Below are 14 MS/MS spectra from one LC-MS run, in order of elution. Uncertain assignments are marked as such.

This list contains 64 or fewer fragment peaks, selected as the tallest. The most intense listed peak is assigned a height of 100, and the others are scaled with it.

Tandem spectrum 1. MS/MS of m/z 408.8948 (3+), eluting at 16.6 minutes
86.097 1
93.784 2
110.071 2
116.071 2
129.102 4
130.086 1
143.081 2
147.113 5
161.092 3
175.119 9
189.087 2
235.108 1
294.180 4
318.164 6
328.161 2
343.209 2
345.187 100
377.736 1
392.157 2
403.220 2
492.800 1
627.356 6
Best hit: RVQRHPFER (0.60)
Assigned peaks:
m/z 175.119: y1+
m/z 403.220: prec-NH3+++
m/z 110.071: immonium H

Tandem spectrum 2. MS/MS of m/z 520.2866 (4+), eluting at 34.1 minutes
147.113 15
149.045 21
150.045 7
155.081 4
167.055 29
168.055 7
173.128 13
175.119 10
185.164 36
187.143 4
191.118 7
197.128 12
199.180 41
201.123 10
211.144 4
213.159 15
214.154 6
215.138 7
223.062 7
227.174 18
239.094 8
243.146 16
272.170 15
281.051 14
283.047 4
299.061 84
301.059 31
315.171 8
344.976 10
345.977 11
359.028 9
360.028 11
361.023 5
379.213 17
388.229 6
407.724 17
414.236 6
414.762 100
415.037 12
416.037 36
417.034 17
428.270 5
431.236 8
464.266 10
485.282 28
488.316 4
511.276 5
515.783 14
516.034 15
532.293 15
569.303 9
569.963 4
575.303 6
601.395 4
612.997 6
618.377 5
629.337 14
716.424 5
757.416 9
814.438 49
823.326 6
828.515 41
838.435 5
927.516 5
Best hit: QLIEAHEQGKDIDLNKVK (0.90)
Assigned peaks:
m/z 147.113: y1+
m/z 488.316: y4+
m/z 601.395: y5+
m/z 716.424: y6+
m/z 532.293: y14+++
m/z 575.303: y15+++
m/z 612.997: y16+++
m/z 927.516: y8-NH3+
m/z 464.266: y8-NH3++
m/z 214.154: a2+
m/z 515.783: prec-H2O++++
m/z 516.034: prec-NH3++++

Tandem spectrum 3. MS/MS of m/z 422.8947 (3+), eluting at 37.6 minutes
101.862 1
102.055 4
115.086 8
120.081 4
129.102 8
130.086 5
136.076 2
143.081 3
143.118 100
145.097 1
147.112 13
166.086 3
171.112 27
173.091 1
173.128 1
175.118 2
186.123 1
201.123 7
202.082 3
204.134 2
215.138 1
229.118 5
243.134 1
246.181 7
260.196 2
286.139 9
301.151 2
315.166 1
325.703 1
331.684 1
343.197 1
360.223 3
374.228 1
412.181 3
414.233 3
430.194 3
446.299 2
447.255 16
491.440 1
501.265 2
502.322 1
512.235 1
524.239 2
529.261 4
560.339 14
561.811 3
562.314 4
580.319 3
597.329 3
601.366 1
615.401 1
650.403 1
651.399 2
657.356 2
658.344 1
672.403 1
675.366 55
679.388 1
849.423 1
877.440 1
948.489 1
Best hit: EHQQELEILK (0.90)
Assigned peaks:
m/z 147.112: y1+
m/z 260.196: y2+
m/z 502.322: y4+
m/z 615.401: y5+
m/z 129.102: y1-H2O+
m/z 130.086: y1-NH3+
m/z 102.055: a1+

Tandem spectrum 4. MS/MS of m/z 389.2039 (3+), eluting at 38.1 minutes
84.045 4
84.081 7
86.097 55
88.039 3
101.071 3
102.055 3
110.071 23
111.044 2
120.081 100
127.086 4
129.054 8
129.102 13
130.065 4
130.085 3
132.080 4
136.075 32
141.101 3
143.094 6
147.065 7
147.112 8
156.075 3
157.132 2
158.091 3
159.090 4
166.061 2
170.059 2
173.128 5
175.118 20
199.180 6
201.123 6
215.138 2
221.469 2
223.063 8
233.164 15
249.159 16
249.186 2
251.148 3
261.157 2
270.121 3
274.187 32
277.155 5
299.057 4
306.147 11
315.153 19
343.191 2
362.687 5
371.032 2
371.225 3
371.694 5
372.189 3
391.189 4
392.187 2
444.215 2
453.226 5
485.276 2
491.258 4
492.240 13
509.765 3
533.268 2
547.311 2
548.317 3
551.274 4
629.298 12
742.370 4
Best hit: FLYLHTSER (0.99)
Assigned peaks:
m/z 175.118: y1+
m/z 391.189: y3+
m/z 492.240: y4+
m/z 629.298: y5+
m/z 315.153: y5++
m/z 371.694: y6++
m/z 453.226: y7++
m/z 509.765: y8++
m/z 261.157: b2+
m/z 158.091: y1-NH3+
m/z 306.147: y5-H2O++
m/z 362.687: y6-H2O++
m/z 444.215: y7-H2O++
m/z 233.164: a2+
m/z 249.159: internal LY-CO
m/z 251.148: internal LH
m/z 277.155: internal LY
m/z 84.045: immonium E-H2O
m/z 86.097: immonium L/I
m/z 102.055: immonium E
m/z 110.071: immonium H
m/z 120.081: immonium F
m/z 136.075: immonium Y

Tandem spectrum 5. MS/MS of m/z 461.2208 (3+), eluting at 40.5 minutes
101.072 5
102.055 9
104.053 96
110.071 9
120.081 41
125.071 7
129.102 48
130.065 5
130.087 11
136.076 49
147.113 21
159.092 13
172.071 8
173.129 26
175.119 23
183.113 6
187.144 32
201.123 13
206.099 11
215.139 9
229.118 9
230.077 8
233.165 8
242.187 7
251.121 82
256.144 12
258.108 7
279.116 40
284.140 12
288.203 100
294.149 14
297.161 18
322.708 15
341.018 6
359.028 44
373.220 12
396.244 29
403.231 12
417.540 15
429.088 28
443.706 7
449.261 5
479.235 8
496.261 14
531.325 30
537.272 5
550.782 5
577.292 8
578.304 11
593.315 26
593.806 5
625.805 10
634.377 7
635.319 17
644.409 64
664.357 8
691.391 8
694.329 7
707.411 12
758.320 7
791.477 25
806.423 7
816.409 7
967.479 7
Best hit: MPWSITEKDM[Oxidation]K (0.90)
Assigned peaks:
m/z 147.113: y1+
m/z 294.149: y2+
m/z 537.272: y4+
m/z 967.479: y8+
m/z 625.805: y10++
m/z 417.540: y10+++
m/z 129.102: y1-H2O+
m/z 130.087: y1-NH3+
m/z 102.055: immonium E
m/z 104.053: immonium M
m/z 159.092: immonium W
Apparently also in the isolation window: MFLKDLR (2+), giving y1+ 175.119, b2+ 279.116, y2+ 288.203, y3+ 403.231, y4+ 531.325, b5+ 635.319, y5+ 644.409, y6+ 791.477

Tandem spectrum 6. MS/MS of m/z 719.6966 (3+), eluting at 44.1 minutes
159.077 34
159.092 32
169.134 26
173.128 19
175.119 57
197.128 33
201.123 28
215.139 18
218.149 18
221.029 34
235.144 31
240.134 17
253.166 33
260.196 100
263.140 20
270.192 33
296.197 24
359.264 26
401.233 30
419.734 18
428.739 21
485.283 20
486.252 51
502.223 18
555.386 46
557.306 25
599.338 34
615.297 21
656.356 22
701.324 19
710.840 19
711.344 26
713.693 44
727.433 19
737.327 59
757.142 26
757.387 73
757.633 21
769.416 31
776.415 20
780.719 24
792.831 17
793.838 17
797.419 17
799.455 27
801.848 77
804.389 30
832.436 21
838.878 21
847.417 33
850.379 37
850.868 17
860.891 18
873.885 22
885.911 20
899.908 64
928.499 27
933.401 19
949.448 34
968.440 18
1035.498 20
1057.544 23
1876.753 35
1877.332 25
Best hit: IRMPTKEDEEEDEPVVIK (0.99)
Assigned peaks:
m/z 260.196: y2+
m/z 359.264: y3+
m/z 555.386: y5+
m/z 799.455: y7+
m/z 928.499: y8+
m/z 1057.544: y9+
m/z 270.192: b2+
m/z 401.233: b3+
m/z 201.123: b3++
m/z 599.338: b5+
m/z 727.433: b6+
m/z 428.739: b7++
m/z 486.252: b8++
m/z 615.297: b10++
m/z 737.327: b12++
m/z 801.848: b13++
m/z 850.379: b14++
m/z 899.908: b15++
m/z 949.448: b16++
m/z 253.166: b2-NH3+
m/z 419.734: b7-H2O++
m/z 792.831: b13-H2O++
m/z 713.693: prec-H2O+++
m/z 169.134: internal PV-CO
m/z 197.128: internal PV
m/z 296.197: internal PVV

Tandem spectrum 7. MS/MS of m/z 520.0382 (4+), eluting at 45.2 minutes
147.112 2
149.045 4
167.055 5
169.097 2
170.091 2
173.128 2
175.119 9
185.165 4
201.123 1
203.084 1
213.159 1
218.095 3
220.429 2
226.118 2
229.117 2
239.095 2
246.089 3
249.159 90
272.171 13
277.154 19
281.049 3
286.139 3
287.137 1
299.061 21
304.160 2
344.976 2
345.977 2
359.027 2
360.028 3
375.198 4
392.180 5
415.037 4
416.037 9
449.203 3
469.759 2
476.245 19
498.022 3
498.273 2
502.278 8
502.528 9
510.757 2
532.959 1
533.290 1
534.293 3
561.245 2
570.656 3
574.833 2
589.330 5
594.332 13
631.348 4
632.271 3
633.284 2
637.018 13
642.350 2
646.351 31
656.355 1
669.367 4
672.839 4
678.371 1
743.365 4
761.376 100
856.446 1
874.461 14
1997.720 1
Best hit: APQALERYPLAAAAERPPR (0.90)
Assigned peaks:
m/z 175.119: y1+
m/z 272.171: y2+
m/z 469.759: y9++
m/z 574.833: y11++
m/z 656.355: y12++
m/z 532.959: y14+++
m/z 570.656: y15+++
m/z 594.332: y16+++
m/z 637.018: y17+++
m/z 669.367: y18+++
m/z 502.278: y18++++
m/z 169.097: b2+
m/z 375.198: b7-NH3++
m/z 502.528: y18++++ isotope
m/z 533.290: y14+++ isotope
Apparently also in the isolation window: YLDGLTAER (2+), giving b2+ 277.154, y2+ 304.160, b3+ 392.180, b4+ 449.203, y4+ 476.245, y5+ 589.330, y6+ 646.351, y7+ 761.376, y8+ 874.461

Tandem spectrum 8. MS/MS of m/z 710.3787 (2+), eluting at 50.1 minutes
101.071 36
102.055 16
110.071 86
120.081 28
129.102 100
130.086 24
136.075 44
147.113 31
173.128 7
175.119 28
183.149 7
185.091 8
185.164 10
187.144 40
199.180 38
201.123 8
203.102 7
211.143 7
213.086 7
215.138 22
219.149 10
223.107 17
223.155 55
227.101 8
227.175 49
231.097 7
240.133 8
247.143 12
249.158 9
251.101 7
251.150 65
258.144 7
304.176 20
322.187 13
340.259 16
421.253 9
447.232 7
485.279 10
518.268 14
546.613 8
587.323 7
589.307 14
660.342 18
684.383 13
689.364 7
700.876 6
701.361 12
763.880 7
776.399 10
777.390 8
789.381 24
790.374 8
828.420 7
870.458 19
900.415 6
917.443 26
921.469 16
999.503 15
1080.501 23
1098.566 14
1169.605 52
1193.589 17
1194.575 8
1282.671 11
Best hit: HLAVEWGPQNIR (0.98)
Assigned peaks:
m/z 175.119: y1+
m/z 684.383: y6+
m/z 870.458: y7+
m/z 999.503: y8+
m/z 1098.566: y9+
m/z 1169.605: y10+
m/z 251.150: b2+
m/z 322.187: b3+
m/z 421.253: b4+
m/z 304.176: b3-H2O+
m/z 223.155: a2+
m/z 101.071: immonium Q
m/z 102.055: immonium E
m/z 110.071: immonium H
Apparently also in the isolation window: LILYQEAAATNGR (2+), giving b2+ 227.175, b3+ 340.259, y4+ 447.232, y5+ 518.268, y6+ 589.307, y7+ 660.342, y8+ 789.381, y9+ 917.443, y10+ 1080.501, y11+ 1193.589

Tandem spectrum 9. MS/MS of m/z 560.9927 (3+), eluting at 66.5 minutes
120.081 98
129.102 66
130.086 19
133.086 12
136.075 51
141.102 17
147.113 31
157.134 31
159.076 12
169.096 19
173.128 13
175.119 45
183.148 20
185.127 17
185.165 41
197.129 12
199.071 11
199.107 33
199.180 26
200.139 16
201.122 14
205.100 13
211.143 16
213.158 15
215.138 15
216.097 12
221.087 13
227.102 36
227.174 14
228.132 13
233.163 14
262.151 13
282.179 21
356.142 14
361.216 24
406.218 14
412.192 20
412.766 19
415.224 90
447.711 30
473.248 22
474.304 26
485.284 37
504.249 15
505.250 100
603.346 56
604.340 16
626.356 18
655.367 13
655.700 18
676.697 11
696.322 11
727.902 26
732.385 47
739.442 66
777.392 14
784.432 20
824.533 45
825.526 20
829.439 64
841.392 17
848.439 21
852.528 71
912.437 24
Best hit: ILGRELGLPEELVSR (0.99)
Assigned peaks:
m/z 175.119: y1+
m/z 262.151: y2+
m/z 361.216: y3+
m/z 474.304: y4+
m/z 603.346: y5+
m/z 732.385: y6+
m/z 829.439: y7+
m/z 415.224: y7++
m/z 727.902: y13++
m/z 784.432: y14++
m/z 227.174: b2+
m/z 739.442: b7+
m/z 852.528: b8+
m/z 604.340: b11++
m/z 406.218: y7-H2O++
m/z 199.180: a2+
m/z 824.533: a8+
m/z 356.142: internal PEE

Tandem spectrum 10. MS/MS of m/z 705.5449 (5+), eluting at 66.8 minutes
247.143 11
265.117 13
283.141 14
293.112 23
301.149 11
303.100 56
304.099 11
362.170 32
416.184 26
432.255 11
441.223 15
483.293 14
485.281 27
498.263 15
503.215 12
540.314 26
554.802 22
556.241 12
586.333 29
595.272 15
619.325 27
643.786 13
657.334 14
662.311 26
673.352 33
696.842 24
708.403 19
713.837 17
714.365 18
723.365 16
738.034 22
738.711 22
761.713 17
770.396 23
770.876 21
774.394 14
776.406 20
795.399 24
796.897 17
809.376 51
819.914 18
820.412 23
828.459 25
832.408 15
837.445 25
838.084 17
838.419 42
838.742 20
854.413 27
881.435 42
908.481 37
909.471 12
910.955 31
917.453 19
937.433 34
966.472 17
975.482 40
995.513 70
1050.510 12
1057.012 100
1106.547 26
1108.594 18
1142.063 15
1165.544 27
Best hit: SAKPVGPEDMGATAVYELDTEKERDAQAIFER (0.90)
Assigned peaks:
m/z 796.897: y13++
m/z 854.413: y14++
m/z 910.955: y15++
m/z 975.482: y16++
m/z 1057.012: y17++
m/z 1106.547: y18++
m/z 738.034: y18+++
m/z 1142.063: y19++
m/z 761.713: y19+++
m/z 795.399: y20+++
m/z 838.084: y22+++
m/z 483.293: b5+
m/z 540.314: b6+
m/z 881.435: b9+
m/z 441.223: b9++
m/z 673.352: y11-NH3++
m/z 301.149: internal GATA
m/z 304.099: internal DMG
m/z 595.272: internal PVGPED
m/z 838.419: y22+++ isotope

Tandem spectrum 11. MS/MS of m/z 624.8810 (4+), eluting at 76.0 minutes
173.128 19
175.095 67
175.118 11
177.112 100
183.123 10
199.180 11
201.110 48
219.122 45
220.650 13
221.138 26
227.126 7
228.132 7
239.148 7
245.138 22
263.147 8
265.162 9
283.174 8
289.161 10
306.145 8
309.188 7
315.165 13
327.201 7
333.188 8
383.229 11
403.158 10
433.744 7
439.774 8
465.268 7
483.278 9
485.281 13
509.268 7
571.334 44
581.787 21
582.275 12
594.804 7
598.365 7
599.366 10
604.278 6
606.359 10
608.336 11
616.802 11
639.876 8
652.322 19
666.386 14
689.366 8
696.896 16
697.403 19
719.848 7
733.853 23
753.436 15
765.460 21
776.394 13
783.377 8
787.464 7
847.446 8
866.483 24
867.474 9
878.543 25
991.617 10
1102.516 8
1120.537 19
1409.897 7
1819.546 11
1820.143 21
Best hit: VRIPAEVLILNSIVLPHKELSR (0.90)
Assigned peaks:
m/z 175.118: y1+
m/z 866.483: y7+
m/z 433.744: y7++
m/z 639.876: y11++
m/z 696.896: y12++
m/z 753.436: y13++
m/z 666.386: b6+
m/z 765.460: b7+
m/z 383.229: b7++
m/z 878.543: b8+
m/z 439.774: b8++
m/z 991.617: b9+
m/z 239.148: b2-NH3+
m/z 697.403: y12++ isotope

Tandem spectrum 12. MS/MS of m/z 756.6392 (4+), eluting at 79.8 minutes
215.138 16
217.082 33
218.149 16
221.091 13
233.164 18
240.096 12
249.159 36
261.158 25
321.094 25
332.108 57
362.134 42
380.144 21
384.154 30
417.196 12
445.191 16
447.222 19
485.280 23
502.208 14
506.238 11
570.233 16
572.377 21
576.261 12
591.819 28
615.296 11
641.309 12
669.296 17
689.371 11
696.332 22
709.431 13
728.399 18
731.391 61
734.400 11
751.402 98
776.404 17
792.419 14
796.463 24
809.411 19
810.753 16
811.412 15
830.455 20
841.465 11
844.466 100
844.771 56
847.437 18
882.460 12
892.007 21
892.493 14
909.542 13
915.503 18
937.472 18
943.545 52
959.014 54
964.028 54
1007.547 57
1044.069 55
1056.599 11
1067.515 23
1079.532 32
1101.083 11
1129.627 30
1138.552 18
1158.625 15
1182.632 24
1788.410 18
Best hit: ESYITDDIGISTWKEQTFLSHGALLAK (0.90)
Assigned peaks:
m/z 218.149: y2+
m/z 572.377: y6+
m/z 709.431: y7+
m/z 796.463: y8+
m/z 909.542: y9+
m/z 1056.599: y10+
m/z 915.503: y16++
m/z 959.014: y17++
m/z 1044.069: y19++
m/z 810.753: y22+++
m/z 217.082: b2+
m/z 380.144: b3+
m/z 362.134: b3-H2O+
m/z 576.261: b5-H2O+
m/z 332.108: internal TDD
m/z 445.191: internal ITDD

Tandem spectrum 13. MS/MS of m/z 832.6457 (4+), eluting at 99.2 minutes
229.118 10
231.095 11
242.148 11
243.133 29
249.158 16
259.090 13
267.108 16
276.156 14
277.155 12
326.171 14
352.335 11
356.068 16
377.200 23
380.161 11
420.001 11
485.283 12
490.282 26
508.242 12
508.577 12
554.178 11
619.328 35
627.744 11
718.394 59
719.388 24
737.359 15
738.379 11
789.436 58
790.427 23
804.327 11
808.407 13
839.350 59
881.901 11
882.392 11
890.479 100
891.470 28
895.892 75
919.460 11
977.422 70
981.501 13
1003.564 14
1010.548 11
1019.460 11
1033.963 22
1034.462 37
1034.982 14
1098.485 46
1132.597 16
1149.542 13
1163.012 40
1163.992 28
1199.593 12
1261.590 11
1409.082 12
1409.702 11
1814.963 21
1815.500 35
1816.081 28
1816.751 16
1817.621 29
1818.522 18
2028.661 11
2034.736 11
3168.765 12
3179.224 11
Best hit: HEDGDSNGTFFVYHAIYLEELTAVELTEK (0.99)
Assigned peaks:
m/z 276.156: y2+
m/z 377.200: y3+
m/z 490.282: y4+
m/z 619.328: y5+
m/z 718.394: y6+
m/z 789.436: y7+
m/z 890.479: y8+
m/z 1003.564: y9+
m/z 1132.597: y10+
m/z 737.359: y26++++
m/z 267.108: b2+
m/z 554.178: b5+
m/z 839.350: b15++
m/z 895.892: b16++
m/z 977.422: b17++
m/z 1033.963: b18++
m/z 1098.485: b19++
m/z 1163.012: b20++
m/z 1199.593: y20-NH3++
m/z 229.118: internal VE
m/z 243.133: internal LE
m/z 249.158: internal IY-CO
m/z 259.090: internal EE
m/z 277.155: internal IY
m/z 1034.462: b18++ isotope

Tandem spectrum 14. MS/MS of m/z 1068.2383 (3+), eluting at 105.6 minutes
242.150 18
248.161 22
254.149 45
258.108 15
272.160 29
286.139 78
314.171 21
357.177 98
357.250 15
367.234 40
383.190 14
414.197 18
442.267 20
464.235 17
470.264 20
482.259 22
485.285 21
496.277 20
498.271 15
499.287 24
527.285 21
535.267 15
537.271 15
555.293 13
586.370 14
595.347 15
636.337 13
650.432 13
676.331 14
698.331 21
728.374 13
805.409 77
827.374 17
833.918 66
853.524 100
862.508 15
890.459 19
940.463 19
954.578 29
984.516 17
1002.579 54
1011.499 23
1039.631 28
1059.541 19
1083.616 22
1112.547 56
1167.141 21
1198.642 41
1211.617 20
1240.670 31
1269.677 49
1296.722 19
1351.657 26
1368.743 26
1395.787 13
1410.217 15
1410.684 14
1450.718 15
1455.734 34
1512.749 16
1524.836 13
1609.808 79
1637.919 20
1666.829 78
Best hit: ALSIPPNIDVLLCEQEVVADETPAVQAVLR (0.90)
Assigned peaks:
m/z 586.370: y5+
m/z 853.524: y8+
m/z 954.578: y9+
m/z 1083.616: y10+
m/z 1198.642: y11+
m/z 1269.677: y12+
m/z 1368.743: y13+
m/z 272.160: b3+
m/z 254.149: b3-H2O+
m/z 367.234: b4-H2O+
m/z 636.337: internal PPNIDV
Apparently also in the isolation window: DGLALGPGPFVTALEYATDTK (2+), giving y2+ 248.161, b3+ 286.139, b4+ 357.177, y4+ 464.235, b5+ 470.264, b6+ 527.285, y6+ 698.331, y7+ 827.374, y8+ 940.463, y9+ 1011.499, y10+ 1112.547, y11+ 1211.617, y13+ 1455.734, y14+ 1512.749, y15+ 1609.808, y16+ 1666.829

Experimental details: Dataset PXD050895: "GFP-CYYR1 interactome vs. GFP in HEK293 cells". Material from Homo sapiens was analysed. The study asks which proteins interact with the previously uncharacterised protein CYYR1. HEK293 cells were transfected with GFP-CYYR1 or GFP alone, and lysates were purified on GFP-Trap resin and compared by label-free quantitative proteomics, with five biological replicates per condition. Digest: trypsin. Run on Q Exactive HF-X, fragmented with HCD.